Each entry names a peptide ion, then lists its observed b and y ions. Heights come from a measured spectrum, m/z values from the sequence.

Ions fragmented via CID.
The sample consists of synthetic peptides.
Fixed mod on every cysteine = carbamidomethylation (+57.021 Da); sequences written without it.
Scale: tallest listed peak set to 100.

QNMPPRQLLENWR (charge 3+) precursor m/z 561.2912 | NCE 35
175.119 / 2 = y1
181.103 / 1 = y2++
243.109 / 6 = b2
302.646 / 1 = y4++
359.188 / 4 = y5++
361.198 / 2 = y2
374.149 / 6 = b3
415.730 / 4 = y6++
475.241 / 29 = y3
483.253 / 9 = b8++
539.795 / 15 = b9++
568.255 / 1 = b5
604.284 / 20 = y4
604.316 / 20 = b10++
606.336 / 18 = y9++
654.862 / 100 = y10++
661.338 / 1 = b11++
717.368 / 14 = y5
720.382 / 31 = y11++
724.356 / 1 = b6
754.377 / 3 = b12++
777.404 / 12 = y12++
830.452 / 4 = y6
852.414 / 1 = b7
958.510 / 2 = y7
965.499 / 1 = b8
1078.583 / 1 = b9
1207.625 / 1 = b10
1308.717 / 1 = y10

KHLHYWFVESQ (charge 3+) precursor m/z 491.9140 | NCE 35
147.076 / 5 = y1
190.126 / 1 = b3++
234.108 / 11 = y2
258.656 / 1 = b4++
266.161 / 1 = b2
340.187 / 2 = b5++
363.151 / 2 = y3
379.245 / 1 = b3
433.227 / 2 = b6++
462.219 / 3 = y4
506.761 / 3 = b7++
516.304 / 1 = b4
548.248 / 1 = y8++
556.295 / 19 = b8++
609.288 / 1 = y5
620.817 / 86 = b9++
664.333 / 100 = b10++
673.320 / 9 = y10++
679.367 / 1 = b5
795.367 / 1 = y6
865.447 / 1 = b6
958.430 / 1 = y7
1012.515 / 1 = b7
1111.584 / 1 = b8
1208.573 / 1 = y9

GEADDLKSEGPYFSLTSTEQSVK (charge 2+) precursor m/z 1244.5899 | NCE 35
373.135 / 1 = b4
461.272 / 4 = y4
488.162 / 2 = b5
550.249 / 1 = b11++
590.314 / 4 = y5
601.246 / 13 = b6
631.780 / 1 = b12++
691.362 / 5 = y6
695.348 / 1 = y12++
705.315 / 1 = b13++
729.341 / 7 = b7
772.386 / 1 = y14++
778.394 / 15 = y7
805.373 / 1 = b15++
816.373 / 12 = b8
836.907 / 1 = y15++
879.442 / 21 = y8
880.423 / 6 = y16++
899.413 / 2 = b17++
944.470 / 24 = y17++
945.416 / 28 = b9
949.936 / 1 = b18++
992.526 / 18 = y9
1001.012 / 69 = y18++
1002.437 / 14 = b10
1014.458 / 1 = b19++
1058.526 / 31 = y19++
1078.487 / 1 = b20++
1079.558 / 40 = y10
1099.490 / 1 = b11
1116.039 / 5 = y20++
1122.003 / 1 = b21++
1151.558 / 30 = y21++
1171.537 / 2 = b22++
1216.079 / 2 = y22++
1226.626 / 55 = y11
1262.554 / 4 = b12
1389.690 / 4 = y12
1409.622 / 23 = b13
1486.742 / 42 = y13
1496.654 / 7 = b14
1543.764 / 100 = y14
1609.738 / 12 = b15
1672.807 / 28 = y15
1710.786 / 11 = b16
1759.839 / 75 = y16
1797.818 / 4 = b17
1887.933 / 10 = y17
1898.865 / 4 = b18

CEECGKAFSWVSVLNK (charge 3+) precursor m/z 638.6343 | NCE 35
237.158 / 1 = y4++
261.156 / 7 = y2
290.081 / 10 = b2
330.208 / 4 = y6++
374.240 / 11 = y3
382.639 / 2 = b6++
418.157 / 5 = b7++
419.123 / 10 = b3
423.248 / 6 = y7++
466.764 / 2 = y8++
473.308 / 13 = y4
491.691 / 7 = b8++
535.208 / 8 = b9++
540.298 / 3 = y9++
560.340 / 100 = y5
579.154 / 7 = b4
628.247 / 21 = b10++
639.864 / 1 = y11++
659.409 / 56 = y6
668.375 / 18 = y12++
677.781 / 20 = b11++
748.390 / 26 = y13++
764.270 / 9 = b6
770.832 / 4 = b13++
812.911 / 60 = y14++
835.307 / 11 = b7
845.488 / 23 = y7
877.433 / 6 = y15++
932.520 / 24 = y8
982.376 / 12 = b8
1069.408 / 10 = b9
1079.588 / 4 = y9
1150.625 / 3 = y10
1255.487 / 2 = b10
1278.720 / 1 = y11
1335.742 / 1 = y12
1354.555 / 1 = b11
1540.656 / 1 = b13

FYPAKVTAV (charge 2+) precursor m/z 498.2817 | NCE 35
189.123 / 1 = y2
259.171 / 1 = y5++
290.171 / 1 = y3
304.166 / 1 = b5++
311.139 / 44 = b2
343.216 / 59 = y7++
389.239 / 1 = y4
404.224 / 1 = b7++
408.192 / 1 = b3
424.747 / 1 = y8++
439.742 / 3 = b8++
479.229 / 1 = b4
517.334 / 1 = y5
588.372 / 2 = y6
607.324 / 1 = b5
685.424 / 100 = y7
706.392 / 1 = b6
807.440 / 1 = b7
848.488 / 1 = y8
878.477 / 2 = b8

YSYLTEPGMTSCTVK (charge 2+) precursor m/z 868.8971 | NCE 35
251.103 / 1 = b2
347.229 / 1 = y3
414.166 / 3 = b3
442.204 / 1 = y8++
507.260 / 2 = y4
527.250 / 4 = b4
555.252 / 1 = y10++
594.292 / 5 = y5
628.298 / 3 = b5
662.318 / 2 = y12++
695.339 / 6 = y6
743.849 / 9 = y13++
757.340 / 25 = b6
787.365 / 2 = y14++
826.380 / 2 = y7
854.393 / 3 = b7
883.401 / 2 = y8
911.415 / 1 = b8
980.454 / 100 = y9
1042.455 / 3 = b9
1109.497 / 17 = y10
1143.503 / 2 = b10
1210.544 / 20 = y11
1230.535 / 1 = b11
1323.628 / 5 = y12
1390.565 / 1 = b12
1486.692 / 1 = y13
1491.613 / 1 = b13
1573.724 / 1 = y14
1590.682 / 1 = b14

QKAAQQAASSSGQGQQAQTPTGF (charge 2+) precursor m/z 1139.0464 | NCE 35
324.155 / 3 = y3
328.198 / 1 = b3
399.235 / 2 = b4
421.208 / 100 = y4
522.256 / 72 = y5
527.294 / 19 = b5
558.276 / 2 = b12++
622.305 / 4 = b13++
650.314 / 15 = y6
655.352 / 9 = b6
721.352 / 24 = y7
726.389 / 14 = b7
797.426 / 21 = b8
814.393 / 6 = b17++
849.410 / 36 = y8
878.422 / 22 = b18++
884.458 / 19 = b9
928.946 / 20 = b19++
971.490 / 19 = b10
977.469 / 24 = y9
977.472 / 24 = b20++
1027.996 / 17 = b21++
1034.490 / 55 = y10
1056.507 / 17 = b22++
1058.522 / 22 = b11
1115.544 / 9 = b12
1162.549 / 10 = y11
1219.570 / 41 = y12
1243.603 / 31 = b13
1300.624 / 6 = b14
1306.602 / 39 = y13
1393.634 / 36 = y14
1428.683 / 23 = b15
1480.666 / 62 = y15
1551.703 / 35 = y16
1556.741 / 28 = b16
1622.740 / 22 = y17
1627.778 / 20 = b17
1750.799 / 13 = y18
1755.837 / 51 = b18
1856.885 / 60 = b19
1949.895 / 6 = y20